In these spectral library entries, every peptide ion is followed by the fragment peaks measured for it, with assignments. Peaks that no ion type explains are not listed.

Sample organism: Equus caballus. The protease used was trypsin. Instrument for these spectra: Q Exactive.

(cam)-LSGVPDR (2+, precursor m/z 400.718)
- 112.088 [6] (imm. R-17)
- 117.066 [3] (internal-SG-28)
- 127.050 [3] (internal-SG-18)
- 143.118 [25] (a1)
- 145.061 [10] (internal-SG)
- 158.093 [7] (y1-17)
- 171.113 [36] (b1)
- 175.119 [100] (y1)
- 185.092 [5] (internal-PD-28)
- 213.087 [11] (internal-PD)
- 226.119 [5] (internal-SGV-18)
- 240.135 [3] (b2-18)
- 244.129 [3] (internal-SGV)
- 258.145 [4] (b2)
- 273.120 [11] (y2-17)
- 290.146 [5] (y2)
- 297.156 [5] (b3-18)
- 315.167 [3] (b3)
- 369.189 [2] (y3-18)
- 370.173 [57] (y3-17)
- 387.199 [93] (y3)
- 486.268 [8] (y4)
- 543.289 [28] (y5)
- 630.322 [48] (y6)
Confidence in the match: 0.85

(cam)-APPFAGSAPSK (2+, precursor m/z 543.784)
- 101.072 [100] (a1)
- 120.081 [29] (imm. F)
- 129.103 [70] (y1-18)
- 130.087 [34] (y1-17)
- 147.113 [42] (y1)
- 198.124 [35] (a2)
- 226.119 [15] (b2)
- 234.145 [18] (y2)
- 316.166 [17] (internal-PFA)
- 331.198 [75] (y3)
- 402.235 [14] (y4)
- 413.218 [10] (internal-PPFA)
- 431.228 [30] (y9(2+))
- 479.754 [37] (y10(2+))
- 531.256 [13] (internal-PFAGSA)
- 546.289 [27] (y6)
- 617.327 [39] (y7)
- 764.393 [25] (y8)
- 861.448 [63] (y9)
- 958.499 [11] (y10)
Confidence in the match: 0.85

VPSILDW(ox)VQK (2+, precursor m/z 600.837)
- 101.072 [25] (imm. Q)
- 129.103 [100] (y1-18)
- 130.087 [42] (y1-17)
- 147.113 [62] (y1)
- 159.092 [47] (imm. W)
- 169.134 [67] (a2)
- 197.129 [48] (b2)
- 257.162 [42] (y2-18)
- 258.145 [73] (y2-17)
- 275.172 [73] (y2)
- 280.166 [43] (internal-PSI-18)
- 284.161 [31] (b3)
- 298.177 [48] (internal-PSI)
- 374.240 [33] (y3)
- 431.194 [39] (internal-LDW(ox))
- 526.288 [26] (internal-PSILD)
- 530.260 [19] (internal-LDW(ox)V)
- 551.302 [33] (y9(2+))
- 576.314 [37] (y4)
- 691.342 [51] (y5)
- 728.363 [17] (internal-PSILDW(ox))
- 804.426 [66] (y6)
- 917.513 [44] (y7)
- 1004.542 [84] (y8)
Confidence in the match: 0.90

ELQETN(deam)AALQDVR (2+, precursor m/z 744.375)
- 101.072 [62] (imm. Q)
- 102.056 [13] (a1)
- 158.093 [7] (y1-17)
- 175.119 [30] (y1)
- 215.140 [43] (a2)
- 217.082 [6] (internal-TN(deam))
- 225.124 [19] (b2-18)
- 230.114 [7] (internal-QE-28)
- 240.098 [6] (internal-QE-18)
- 242.151 [14] (internal-LQ)
- 243.134 [9] (b2)
- 244.093 [5] (internal-QD)
- 257.161 [5] (y2-17)
- 258.109 [20] (internal-QE)
- 274.188 [100] (y2)
- 341.146 [5] (internal-QET-18)
- 353.183 [26] (b3-18)
- 359.156 [5] (internal-QET)
- 371.192 [9] (b3)
- 389.215 [9] (y3)
- 482.227 [6] (b4-18)
- 517.274 [13] (y4)
- 630.358 [24] (y5)
- 701.394 [26] (y6)
- 772.432 [38] (y7)
- 887.460 [22] (y8)
- 988.508 [34] (y9)
- 1099.535 [6] (b10)
- 1117.551 [28] (y10)
- 1228.583 [7] (y11-17)
- 1245.609 [8] (y11)
Confidence in the match: 0.99

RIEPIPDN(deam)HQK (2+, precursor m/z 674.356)
- 101.072 [14] (imm. Q)
- 110.072 [100] (imm. H)
- 129.103 [31] (y1-18)
- 257.162 [25] (y2-18)
- 258.145 [34] (y2-17)
- 266.125 [14] (internal-HQ)
- 275.172 [19] (y2)
- 371.240 [8] (a3)
- 399.236 [27] (b3)
- 412.232 [35] (y3)
- 537.275 [23] (b9(2+))
- 581.378 [44] (a5)
- 609.373 [59] (b5)
- 665.351 [16] (precursor-18(2+))
- 665.849 [17] (precursor-17(2+))
- 739.341 [15] (y6)
- 821.454 [50] (b7)
- 936.482 [52] (b8)
Confidence in the match: 0.99